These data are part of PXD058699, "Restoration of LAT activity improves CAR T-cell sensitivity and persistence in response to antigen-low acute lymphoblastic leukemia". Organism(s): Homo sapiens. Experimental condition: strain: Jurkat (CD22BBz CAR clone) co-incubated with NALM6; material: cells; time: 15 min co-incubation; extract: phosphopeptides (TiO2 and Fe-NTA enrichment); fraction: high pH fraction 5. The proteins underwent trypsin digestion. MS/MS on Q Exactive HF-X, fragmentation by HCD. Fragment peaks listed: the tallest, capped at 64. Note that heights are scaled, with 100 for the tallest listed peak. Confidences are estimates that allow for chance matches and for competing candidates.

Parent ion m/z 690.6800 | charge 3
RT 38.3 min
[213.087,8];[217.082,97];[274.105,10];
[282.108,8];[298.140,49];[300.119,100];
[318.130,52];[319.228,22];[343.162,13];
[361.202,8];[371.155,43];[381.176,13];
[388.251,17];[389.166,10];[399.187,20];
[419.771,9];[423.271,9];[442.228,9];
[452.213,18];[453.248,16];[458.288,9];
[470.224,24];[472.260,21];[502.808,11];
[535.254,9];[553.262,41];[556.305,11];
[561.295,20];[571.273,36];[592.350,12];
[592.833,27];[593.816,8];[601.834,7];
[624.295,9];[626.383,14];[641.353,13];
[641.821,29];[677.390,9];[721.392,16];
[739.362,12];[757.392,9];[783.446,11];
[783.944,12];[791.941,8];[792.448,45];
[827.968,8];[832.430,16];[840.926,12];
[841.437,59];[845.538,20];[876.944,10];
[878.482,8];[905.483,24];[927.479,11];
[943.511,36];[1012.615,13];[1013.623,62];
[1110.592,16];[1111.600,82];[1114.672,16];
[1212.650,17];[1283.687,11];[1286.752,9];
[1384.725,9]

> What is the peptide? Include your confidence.
SETAPAETATPAPVEK[+4.0251]S[+79.9663]PAK[+4.0251]
Match confidence: very high, 99%

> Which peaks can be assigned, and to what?
217.08: b2
298.14: internal-PAE
300.12: b3-H2O
318.13: b3
319.23: y3
371.16: b4-H2O
388.25: y4-H3PO4
389.17: b4
399.19: internal-ETAP
423.27: y8-H3PO4 2+
458.29: internal-PVEK[+4.0251]
470.22: internal-PAETA
472.26: y8 2+
556.31: y10 2+
571.27: internal-PAETAT
626.38: internal-PAPVEK[+4.0251]
757.39: y14 2+
792.45: y16-H3PO4 2+
827.97: y17-H3PO4 2+
832.43: y16-H2O 2+
841.44: y16 2+
845.54: y8-H3PO4
927.48: y18 2+
943.51: y8
1013.62: y10-H3PO4
1111.60: y10
1114.67: y11-H3PO4
1212.65: y11
1283.69: y12
1286.75: y13-H3PO4
1384.73: y13